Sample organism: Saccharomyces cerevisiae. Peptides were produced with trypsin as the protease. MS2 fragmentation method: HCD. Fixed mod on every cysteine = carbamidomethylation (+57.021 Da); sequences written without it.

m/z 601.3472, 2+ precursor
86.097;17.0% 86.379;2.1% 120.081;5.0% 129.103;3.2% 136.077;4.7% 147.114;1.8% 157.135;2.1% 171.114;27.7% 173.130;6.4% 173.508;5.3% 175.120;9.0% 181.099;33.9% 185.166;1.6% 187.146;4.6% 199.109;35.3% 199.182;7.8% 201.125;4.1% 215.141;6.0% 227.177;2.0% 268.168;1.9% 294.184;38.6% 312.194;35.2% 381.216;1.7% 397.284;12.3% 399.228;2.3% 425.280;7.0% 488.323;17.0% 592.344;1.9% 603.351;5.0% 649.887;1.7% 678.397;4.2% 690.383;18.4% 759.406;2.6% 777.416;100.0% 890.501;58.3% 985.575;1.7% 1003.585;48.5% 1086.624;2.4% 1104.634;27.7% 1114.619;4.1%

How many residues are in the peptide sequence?
Peptide length = 11 residues.

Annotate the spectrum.
175.120	y1 +R
488.323	y4 +SII
603.351	y5 +D
690.383	y6 +S
777.416	y7 +S
890.501	y8 +I
1003.585	y9 +L
1104.634	y10 +T
199.109	b2 +PT
312.194	b3 +L
425.280	b4 +I
759.406	y7-H2O
985.575	y9-H2O
1086.624	y10-H2O
181.099	b2-H2O
294.184	b3-H2O
171.114	a2
397.284	a4
592.344	precursor-H2O++
173.130	int. IS-CO
187.146	int. TL-CO
199.182	int. LI-CO
201.125	int. IS
215.141	int. TL
227.177	int. LI
86.097	immonium L/I

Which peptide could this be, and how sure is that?
PTLISSDSIIR
Confidence: near certain, 99%
Other contenders: -

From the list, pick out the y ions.
y1, y4, y5, y6, y7, y8, y9 and y10.